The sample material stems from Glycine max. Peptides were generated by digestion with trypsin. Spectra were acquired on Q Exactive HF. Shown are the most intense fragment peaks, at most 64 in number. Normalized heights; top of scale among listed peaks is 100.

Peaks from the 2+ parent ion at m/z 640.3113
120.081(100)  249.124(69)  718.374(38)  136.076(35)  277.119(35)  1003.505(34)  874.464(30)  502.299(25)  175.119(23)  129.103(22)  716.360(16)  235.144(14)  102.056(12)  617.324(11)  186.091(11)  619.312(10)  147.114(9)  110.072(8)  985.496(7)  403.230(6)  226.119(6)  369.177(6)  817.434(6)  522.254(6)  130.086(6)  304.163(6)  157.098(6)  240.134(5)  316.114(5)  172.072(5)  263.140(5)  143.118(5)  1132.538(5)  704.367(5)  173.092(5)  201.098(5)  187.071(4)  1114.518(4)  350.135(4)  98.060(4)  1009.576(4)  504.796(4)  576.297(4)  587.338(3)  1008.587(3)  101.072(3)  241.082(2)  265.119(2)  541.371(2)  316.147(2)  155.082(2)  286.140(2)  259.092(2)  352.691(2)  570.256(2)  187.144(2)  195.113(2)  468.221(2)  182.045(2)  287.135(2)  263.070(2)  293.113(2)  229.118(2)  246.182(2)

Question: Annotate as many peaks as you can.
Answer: 102.056 -> imm E; 120.081 -> imm F; 129.103 -> internal-GV-CO; 157.098 -> internal-GV; 175.119 -> y1; 187.071 -> internal-EG; 229.118 -> internal-VE; 241.082 -> internal-EE-H2O; 249.124 -> a2; 259.092 -> internal-EE; 277.119 -> b2; 286.140 -> internal-EGV; 287.135 -> y2-NH3; 304.163 -> y2; 316.114 -> internal-EEG; 403.230 -> y3; 502.299 -> y4; 617.324 -> y5; 718.374 -> y6; 874.464 -> y8; 985.496 -> y9-H2O; 1003.505 -> y9

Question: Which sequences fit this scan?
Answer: FEEGVTDVVER
Confidence in the match: very high
Other contenders: none

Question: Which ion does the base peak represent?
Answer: The ion imm F accounts for m/z 120.081: the immonium ion of phenylalanine.

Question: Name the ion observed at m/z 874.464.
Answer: Peak at m/z 874.464, assigned y8: the last 8 residues (GVTDVVER), charge 1+.